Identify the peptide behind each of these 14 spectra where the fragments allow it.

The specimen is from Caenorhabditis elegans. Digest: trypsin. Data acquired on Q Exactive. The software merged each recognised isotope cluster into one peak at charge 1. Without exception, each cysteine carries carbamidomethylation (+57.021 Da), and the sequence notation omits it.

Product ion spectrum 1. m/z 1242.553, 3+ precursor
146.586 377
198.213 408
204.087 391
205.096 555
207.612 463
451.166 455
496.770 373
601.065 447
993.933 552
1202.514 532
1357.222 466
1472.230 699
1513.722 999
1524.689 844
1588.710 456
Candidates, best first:
* GFMDVESSDVENRPEYEDLPLTSSQSSETWYK 60%
Measured neutral mass: 3724.637 Da
Explained peaks: b2 205.096 | b4 451.166 | y10 1202.514 | y13 1513.722 | y27^2 1588.710

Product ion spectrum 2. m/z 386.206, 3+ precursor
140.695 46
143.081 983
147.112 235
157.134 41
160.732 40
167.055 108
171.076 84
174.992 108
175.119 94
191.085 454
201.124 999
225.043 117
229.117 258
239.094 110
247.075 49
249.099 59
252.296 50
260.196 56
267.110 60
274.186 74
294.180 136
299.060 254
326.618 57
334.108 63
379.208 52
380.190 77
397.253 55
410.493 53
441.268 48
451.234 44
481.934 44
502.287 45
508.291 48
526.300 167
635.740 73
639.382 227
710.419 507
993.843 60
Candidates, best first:
* SMDLAIEHLK 99%
Formula: C50H85N13O16S
Intensity explained: 31%
Protein: Isobutyryl-CoA dehydrogenase, mitochondrial (acdh-9, Q95YB2)
Measured neutral mass: 1155.596 Da
Explained peaks: y1 147.112 | a2 191.085 | y2 260.196 | b3 334.108 | int(IEH) 380.190 | y3 397.253 | y4-H2O 508.291 | y4 526.300 | y5 639.382 | y6 710.419

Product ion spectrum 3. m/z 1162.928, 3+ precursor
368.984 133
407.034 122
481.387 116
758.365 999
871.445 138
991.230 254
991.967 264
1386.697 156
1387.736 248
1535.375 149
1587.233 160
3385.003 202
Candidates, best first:
* AVIANAPSSDAHVQQLEQAVATAETLIPDLEER 60%
Measured neutral mass: 3485.762 Da
Explained peaks: y6 758.365 | y7 871.445 | y12 1386.697

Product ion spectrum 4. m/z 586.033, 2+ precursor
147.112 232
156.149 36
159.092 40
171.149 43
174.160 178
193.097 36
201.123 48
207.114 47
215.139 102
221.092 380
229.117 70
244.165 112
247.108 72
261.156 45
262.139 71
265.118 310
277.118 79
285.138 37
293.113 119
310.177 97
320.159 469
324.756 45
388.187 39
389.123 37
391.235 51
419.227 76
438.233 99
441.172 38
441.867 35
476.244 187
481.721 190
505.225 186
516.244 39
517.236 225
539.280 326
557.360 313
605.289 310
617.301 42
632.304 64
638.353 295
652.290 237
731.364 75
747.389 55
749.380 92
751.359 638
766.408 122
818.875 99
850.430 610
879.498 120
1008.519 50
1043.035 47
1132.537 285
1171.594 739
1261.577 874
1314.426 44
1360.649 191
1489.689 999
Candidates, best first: none found
Measured neutral mass: 1170.051 Da

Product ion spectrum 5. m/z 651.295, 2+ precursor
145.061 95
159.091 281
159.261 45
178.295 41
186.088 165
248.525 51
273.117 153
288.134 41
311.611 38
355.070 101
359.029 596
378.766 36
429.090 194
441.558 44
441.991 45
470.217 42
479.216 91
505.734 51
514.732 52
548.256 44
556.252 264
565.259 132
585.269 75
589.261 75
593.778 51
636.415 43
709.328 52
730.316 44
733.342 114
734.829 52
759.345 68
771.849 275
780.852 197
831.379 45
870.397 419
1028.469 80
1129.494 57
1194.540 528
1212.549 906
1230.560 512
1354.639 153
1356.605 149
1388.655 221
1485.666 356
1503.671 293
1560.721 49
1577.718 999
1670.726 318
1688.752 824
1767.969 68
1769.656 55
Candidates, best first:
* ASVFEAQDKCF 30%
Measured neutral mass: 1300.575 Da
Explained peaks: b7 733.342 | y10-H2O 1212.549 | y10 1230.560

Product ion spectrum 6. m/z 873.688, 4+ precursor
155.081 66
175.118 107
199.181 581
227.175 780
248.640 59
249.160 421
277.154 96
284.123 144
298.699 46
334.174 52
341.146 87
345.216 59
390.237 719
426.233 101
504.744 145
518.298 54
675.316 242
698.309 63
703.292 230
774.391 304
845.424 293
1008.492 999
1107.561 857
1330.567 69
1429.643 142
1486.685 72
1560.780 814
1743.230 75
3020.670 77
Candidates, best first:
* LLYLGAASGTTVSHCSDVVGPEGIVYAVEFSHR 90%
Formula: C155H239N41O49S
Intensity explained: 87%
Protein: rRNA 2'-O-methyltransferase fibrillarin (fib-1, Q22053)
Measured neutral mass: 3490.723 Da
Explained peaks: int(GP) 155.081 | y1 175.118 | a2 199.181 | b2 227.175 | int(LY-CO) 249.160 | int(LY) 277.154 | int(GPE) 284.123 | int(YLG) 334.174 | int(GPEG) 341.146 | b3 390.237 | y8^2 504.744 | y5 675.316 | y6 774.391 | y7 845.424 | y8 1008.492 | y9 1107.561 | y29-NH3^2 1486.685 | y14 1560.780

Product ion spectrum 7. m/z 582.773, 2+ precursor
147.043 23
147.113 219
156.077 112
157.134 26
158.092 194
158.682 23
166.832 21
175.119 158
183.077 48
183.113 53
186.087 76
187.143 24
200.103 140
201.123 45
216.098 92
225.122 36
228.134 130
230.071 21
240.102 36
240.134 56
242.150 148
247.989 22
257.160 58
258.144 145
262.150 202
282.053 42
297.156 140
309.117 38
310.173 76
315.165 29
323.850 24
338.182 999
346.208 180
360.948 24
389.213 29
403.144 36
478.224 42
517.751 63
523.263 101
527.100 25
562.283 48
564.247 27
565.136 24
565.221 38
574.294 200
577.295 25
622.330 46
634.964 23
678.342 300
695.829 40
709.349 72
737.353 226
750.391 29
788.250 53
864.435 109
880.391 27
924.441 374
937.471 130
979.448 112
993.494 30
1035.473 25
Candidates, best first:
* NADNQVSNFR 90%
Formula: C47H73N17O18
Intensity explained: 14%
Protein: SH2 domain-containing protein (CELE_F32B6.4, O45432)
Measured neutral mass: 1163.531 Da
Explained peaks: a2 158.092 | y1 175.119 | b2 186.087 | y4 523.263 | y5 622.330 | y6 750.391 | y7 864.435 | y8 979.448

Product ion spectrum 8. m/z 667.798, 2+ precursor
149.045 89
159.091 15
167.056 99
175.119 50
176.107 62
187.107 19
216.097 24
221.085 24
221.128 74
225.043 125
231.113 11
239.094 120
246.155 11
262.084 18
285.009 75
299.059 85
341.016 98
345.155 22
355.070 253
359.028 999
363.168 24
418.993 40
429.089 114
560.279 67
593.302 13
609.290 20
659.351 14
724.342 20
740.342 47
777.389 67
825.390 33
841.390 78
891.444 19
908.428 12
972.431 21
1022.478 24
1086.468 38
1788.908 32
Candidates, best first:
* FTNMTM[+15.9949]STMVR 80%
* FTNM[+15.9949]TMSTMVR 5%
Protein: Serine/threonine-protein phosphatase Pgam5, mitochondrial (pgam-5, Q09422)
Measured neutral mass: 1333.581 Da
Explained peaks for the leading candidate: y1 175.119 | a2 221.128 | b2-H2O 231.113 | b3-H2O 345.155 | b3 363.168 | y5 593.302 | y6 740.342 | y7-CH4SO 777.389 | y7 841.390 | y8-CH4SO 908.428 | y8 972.431 | y9-CH4SO 1022.478 | y9 1086.468

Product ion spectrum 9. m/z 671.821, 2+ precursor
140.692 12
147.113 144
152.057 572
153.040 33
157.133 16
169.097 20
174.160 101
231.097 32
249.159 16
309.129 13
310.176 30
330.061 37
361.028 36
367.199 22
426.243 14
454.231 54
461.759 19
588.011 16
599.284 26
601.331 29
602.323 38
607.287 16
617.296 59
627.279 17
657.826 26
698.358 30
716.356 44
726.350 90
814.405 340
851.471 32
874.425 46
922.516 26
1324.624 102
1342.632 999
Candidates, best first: no reliable match
Measured neutral mass: 1341.627 Da

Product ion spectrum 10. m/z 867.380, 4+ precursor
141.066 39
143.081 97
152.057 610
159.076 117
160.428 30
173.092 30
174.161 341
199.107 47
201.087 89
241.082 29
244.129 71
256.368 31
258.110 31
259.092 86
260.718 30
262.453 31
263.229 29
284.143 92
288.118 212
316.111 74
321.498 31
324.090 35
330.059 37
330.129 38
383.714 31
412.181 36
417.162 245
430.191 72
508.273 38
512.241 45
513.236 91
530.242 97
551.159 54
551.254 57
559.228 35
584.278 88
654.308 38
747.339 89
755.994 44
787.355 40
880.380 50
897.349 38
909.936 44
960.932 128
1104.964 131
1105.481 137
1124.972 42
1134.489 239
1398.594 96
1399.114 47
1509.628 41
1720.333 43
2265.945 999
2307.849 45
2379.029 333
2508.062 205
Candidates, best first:
* AATGEEISAEELGGADLHCGESGVTDYYAHNDK 90%
Formula: C144H216N40O58S
Intensity explained: 49%
Protein: Probable methylcrotonoyl-CoA carboxylase beta chain, mitochondrial (mccc-2, P34385)
Measured neutral mass: 3465.491 Da
Explained peaks: b2 143.081 | b3 244.129 | int(TGE) 288.118 | int(GEE) 316.111 | int(AEE) 330.129 | b5-H2O 412.181 | int(TGEE) 417.162 | b5 430.191 | y4 513.236 | b6 559.228 | y5 584.278 | b7-H2O 654.308 | y6 747.339 | y21^3 755.994 | y20^2 1104.964 | y21-NH3^2 1124.972 | y21 2265.945 | y22 2379.029 | y23 2508.062

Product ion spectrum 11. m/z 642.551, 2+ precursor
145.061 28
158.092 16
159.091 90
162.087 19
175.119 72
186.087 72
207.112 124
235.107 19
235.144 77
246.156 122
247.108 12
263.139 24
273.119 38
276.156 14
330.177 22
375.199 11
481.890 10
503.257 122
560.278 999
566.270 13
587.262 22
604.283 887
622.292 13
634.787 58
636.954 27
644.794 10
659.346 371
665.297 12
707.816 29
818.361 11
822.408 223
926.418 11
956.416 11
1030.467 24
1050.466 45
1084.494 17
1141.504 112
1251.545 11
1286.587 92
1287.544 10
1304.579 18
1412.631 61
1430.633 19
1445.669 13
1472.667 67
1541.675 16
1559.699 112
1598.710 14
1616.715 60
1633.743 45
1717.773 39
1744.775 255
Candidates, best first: unknown
Measured neutral mass: 1283.087 Da

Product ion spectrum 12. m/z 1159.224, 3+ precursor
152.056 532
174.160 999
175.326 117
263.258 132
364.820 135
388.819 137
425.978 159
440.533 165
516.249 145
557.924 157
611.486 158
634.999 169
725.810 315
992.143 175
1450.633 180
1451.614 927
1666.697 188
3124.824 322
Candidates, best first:
* YVGSVVPILNNAQNAAVVTDPNDDDQVDYVDR 60%
Measured neutral mass: 3474.650 Da
Explained peaks: y12^2 725.810 | y12 1450.633 | y14 1666.697

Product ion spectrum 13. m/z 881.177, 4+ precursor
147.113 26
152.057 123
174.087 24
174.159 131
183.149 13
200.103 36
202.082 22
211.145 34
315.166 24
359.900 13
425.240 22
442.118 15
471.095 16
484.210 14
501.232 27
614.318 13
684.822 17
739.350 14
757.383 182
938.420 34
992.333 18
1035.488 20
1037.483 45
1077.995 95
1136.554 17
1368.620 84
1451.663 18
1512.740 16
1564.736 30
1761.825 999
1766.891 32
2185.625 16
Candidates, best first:
* NSLGELPLVDSELSGQEEQKPEEQQPEQQQK 90%
Formula: C147H237N41O59
Intensity explained: 25%
Protein: Coatomer subunit beta (copb-1, Q9TYL9)
Measured neutral mass: 3520.679 Da
Explained peaks: y1 147.113 | a2 174.087 | b2 202.082 | b3 315.166 | int(PLVD) 425.240 | b5 501.232 | b6 614.318 | y11^2 684.822 | y6 757.383 | y18^2 1077.995 | y30^3 1136.554 | y11 1368.620

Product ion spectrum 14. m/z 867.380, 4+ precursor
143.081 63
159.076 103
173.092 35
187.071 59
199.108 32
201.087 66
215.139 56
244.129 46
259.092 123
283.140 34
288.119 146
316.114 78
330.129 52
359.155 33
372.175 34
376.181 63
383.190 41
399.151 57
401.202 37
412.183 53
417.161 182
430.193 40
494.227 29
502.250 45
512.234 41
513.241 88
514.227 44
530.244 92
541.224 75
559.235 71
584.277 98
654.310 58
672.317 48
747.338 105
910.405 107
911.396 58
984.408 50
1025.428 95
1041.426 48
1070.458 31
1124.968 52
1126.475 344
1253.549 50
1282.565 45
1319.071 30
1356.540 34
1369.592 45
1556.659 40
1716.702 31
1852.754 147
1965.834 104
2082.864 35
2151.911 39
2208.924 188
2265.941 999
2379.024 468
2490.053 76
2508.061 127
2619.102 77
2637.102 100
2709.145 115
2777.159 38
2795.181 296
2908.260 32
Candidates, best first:
* AATGEEISAEELGGADLHCGESGVTDYYAHNDK 99%
Formula: C144H216N40O58S
Intensity explained: 85%
Protein: Probable methylcrotonoyl-CoA carboxylase beta chain, mitochondrial (mccc-2, P34385)
Measured neutral mass: 3465.491 Da
Explained peaks: b2 143.081 | int(TG) 159.076 | int(AT) 173.092 | int(GE) 187.071 | int(AE) 201.087 | b3 244.129 | int(EE) 259.092 | b4-H2O 283.140 | int(TGE) 288.119 | int(GEE) 316.114 | int(AEE) 330.129 | y3-NH3 359.155 | int(EEI) 372.175 | y3 376.181 | int(EISA) 401.202 | b5-H2O 412.183 | int(TGEE) 417.161 | b5 430.193 | y4 513.241 | b6-H2O 541.224 | b6 559.235 | y5 584.277 | b7-H2O 654.310 | b7 672.317 | y6 747.338 | y7 910.405 | y8 1025.428 | b11-H2O 1070.458 | y21-NH3^2 1124.968 | y9 1126.475 | y11 1282.565 | y24^2 1319.071 | y12 1369.592 | y16 1852.754 | y17 1965.834 | y19 2151.911 | y20 2208.924 | y21 2265.941 | y22 2379.024 | y23-H2O 2490.053 | y23 2508.061 | y24-H2O 2619.102 | y24 2637.102 | y26-H2O 2777.159 | y26 2795.181 | y27 2908.260